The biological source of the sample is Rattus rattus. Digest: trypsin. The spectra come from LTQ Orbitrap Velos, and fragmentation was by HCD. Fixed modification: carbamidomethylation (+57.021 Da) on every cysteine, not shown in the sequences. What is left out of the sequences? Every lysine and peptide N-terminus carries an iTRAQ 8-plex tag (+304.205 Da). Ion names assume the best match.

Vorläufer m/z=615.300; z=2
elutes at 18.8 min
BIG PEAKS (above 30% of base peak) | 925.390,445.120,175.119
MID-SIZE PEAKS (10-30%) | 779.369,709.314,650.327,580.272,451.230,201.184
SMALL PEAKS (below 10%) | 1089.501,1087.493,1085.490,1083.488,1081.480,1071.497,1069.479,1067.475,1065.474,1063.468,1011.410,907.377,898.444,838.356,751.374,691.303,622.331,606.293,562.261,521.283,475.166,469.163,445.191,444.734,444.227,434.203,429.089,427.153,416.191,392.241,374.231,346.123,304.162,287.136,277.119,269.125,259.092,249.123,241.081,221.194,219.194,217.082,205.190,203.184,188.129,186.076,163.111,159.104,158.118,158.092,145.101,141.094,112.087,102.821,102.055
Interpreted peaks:
immonium E	102.06
immonium R-NH3	112.09
y1-NH3	158.09
y1	175.12
y2-NH3	287.14
y2	304.16
b1	392.24
y3-NH3	434.20
y3	451.23
b2	521.28
y4-H2O	562.26
y4	580.27
p-H2O^2+	606.29
a3	622.33
b3	650.33
y5-H2O	691.30
y5	709.31
a4	751.37
b4	779.37
y6	838.36
Shortlist:
- SEEEFER, probability 99%
Mods: only the fixed ones
Matched intensity: 36%
Backbone bonds with an ion: 6 of 6
Source protein: Nuclear factor related to kappa-B-binding protein (Nfrkb, D4A421)
Residues: 667-673
Order not shown by the fragments: none